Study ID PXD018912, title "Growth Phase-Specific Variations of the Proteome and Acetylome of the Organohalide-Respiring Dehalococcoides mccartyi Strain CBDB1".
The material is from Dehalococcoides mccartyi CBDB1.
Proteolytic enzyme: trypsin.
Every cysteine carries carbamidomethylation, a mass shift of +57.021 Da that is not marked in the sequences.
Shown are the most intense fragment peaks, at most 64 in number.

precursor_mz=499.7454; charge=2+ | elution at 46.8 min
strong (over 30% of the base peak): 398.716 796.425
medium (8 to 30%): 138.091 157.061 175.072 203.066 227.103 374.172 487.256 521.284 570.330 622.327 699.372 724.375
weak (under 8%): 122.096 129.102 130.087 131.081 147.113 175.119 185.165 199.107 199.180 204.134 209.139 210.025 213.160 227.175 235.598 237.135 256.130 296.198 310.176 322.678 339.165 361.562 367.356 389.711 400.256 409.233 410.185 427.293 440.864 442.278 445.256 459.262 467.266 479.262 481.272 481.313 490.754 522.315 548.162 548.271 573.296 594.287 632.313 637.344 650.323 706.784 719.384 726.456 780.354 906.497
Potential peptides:
  SDPEFLYK (confidence 0.99)
Calculated monoisotopic mass: 997.4757 Da
Error: +0.6 ppm
Bonds covered: 5 of 7
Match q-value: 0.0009
Measured neutral mass: 997.476 Da
Order taken from the database: S1-D2, F5-L6
What each peak is:
- y1-H2O, 129.102
- y1-NH3, 130.087
- y1, 147.113
- a2, 175.072
- internal PE-CO, 199.107
- b2, 203.066
- internal PE, 227.103
- y2, 310.176
- internal PEF, 374.172
- y6-H2O++, 389.711
- y6++, 398.716
- internal PEFL, 487.256
- y4, 570.330
- internal PEFLY, 650.323
- y5, 699.372
- y6, 796.425